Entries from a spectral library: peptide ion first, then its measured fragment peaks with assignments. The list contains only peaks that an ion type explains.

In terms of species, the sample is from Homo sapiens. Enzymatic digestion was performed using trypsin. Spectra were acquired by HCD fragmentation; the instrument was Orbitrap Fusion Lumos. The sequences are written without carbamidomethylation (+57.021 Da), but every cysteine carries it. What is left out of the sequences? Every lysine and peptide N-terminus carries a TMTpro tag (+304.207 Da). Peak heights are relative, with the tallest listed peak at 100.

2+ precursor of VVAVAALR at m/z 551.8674
	158.092|9 = y1-NH3
	175.119|100 = y1
	271.176|25 = y2-NH3
	305.214|14 = tag ion
	342.214|13 = y3-NH3
	359.241|8 = y3
	376.288|19 = a1
	404.283|43 = b1
	503.352|17 = b2
	542.863|9 = precursor-H2O++
	574.389|66 = b3
	600.383|18 = y6
	673.457|56 = b4
	699.451|46 = y7
	744.494|49 = b5
	815.531|67 = b6
Posterior probability: 99%

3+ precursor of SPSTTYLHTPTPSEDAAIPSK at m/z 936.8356
	110.071|13 = immonium H
	136.075|5 = immonium Y
	392.246|11 = b1
	451.320|8 = y1
	571.235|6 = internal PSEDAA
	596.320|16 = b8++
	635.405|100 = y3
	646.844|17 = b9++
	748.489|11 = y4
	760.416|5 = b5-H2O
	778.426|9 = b5
	819.526|5 = y5
	890.563|6 = y6
	930.832|8 = precursor-H2O+++
	941.490|19 = b6
	959.971|5 = b15++
	995.489|6 = b16++
	1022.004|7 = b17-H2O++
	1031.008|11 = b17++
	1054.574|35 = b7
	1191.632|11 = b8
	1292.681|8 = b9
	1318.716|7 = y10
	1516.818|8 = y12
Posterior probability: 99%

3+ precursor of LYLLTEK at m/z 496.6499
	136.075|9 = immonium Y
	187.143|2 = internal LT-CO
	197.128|2 = internal LT-H2O
	203.102|11 = internal TE-CO
	215.138|3 = internal LT
	231.097|3 = internal TE
	281.679|8 = y2-H2O++
	305.214|10 = tag ion
	390.303|9 = a1
	418.298|44 = b1
	451.320|54 = y1
	553.367|9 = a2
	562.352|6 = y2-H2O
	580.362|35 = y2
	581.362|100 = b2
	663.399|2 = y3-H2O
	666.451|14 = a3
	681.410|35 = y3
	694.446|82 = b3
	776.484|4 = y4-H2O
	794.494|5 = y4
	807.530|12 = b4
	890.567|3 = b5-H2O
Posterior probability: 99%

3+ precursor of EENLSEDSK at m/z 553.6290
	189.087|7 = internal SE-CO
	199.071|5 = internal SE-H2O
	217.082|7 = internal SE
	269.680|3 = y2++
	305.214|8 = tag ion
	314.098|3 = internal SED-H2O
	332.109|5 = internal SED
	434.257|21 = b1
	451.320|34 = y1
	535.305|3 = a2
	538.352|35 = y2
	545.289|3 = b2-H2O
	563.299|24 = b2
	635.368|6 = y3-H2O
	649.347|8 = a3
	653.379|37 = y3
	659.331|3 = b3-H2O
	660.316|2 = b3-NH3
	677.342|100 = b3
	762.431|9 = a4
	764.410|7 = y4-H2O
	782.420|16 = y4
	790.426|20 = b4
	851.442|4 = y5-H2O
	859.447|11 = b5-H2O
	869.453|12 = y5
	877.457|7 = b5
Posterior probability: 99%

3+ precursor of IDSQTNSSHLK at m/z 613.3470
	110.071|49 = immonium H
	223.154|7 = internal HL-CO
	251.149|8 = internal HL
	305.213|13 = tag ion
	351.235|31 = y3++
	418.298|17 = b1
	451.319|100 = y1
	533.325|38 = b2
	564.403|82 = y2
	607.674|13 = precursor-NH3+++
	620.357|14 = b3
	628.812|11 = b9-H2O++
	637.818|16 = b9++
	653.357|9 = y9++
	701.462|26 = y3
	720.420|8 = a4
	748.415|33 = b4
	788.495|18 = y4
	831.451|8 = b5-H2O
	849.464|15 = b5
	875.526|8 = y5
	963.505|13 = b6
	989.569|8 = y6
	1050.538|14 = b7
	1090.618|7 = y7
	1119.558|23 = b8-H2O
	1137.569|19 = b8
Posterior probability: 99%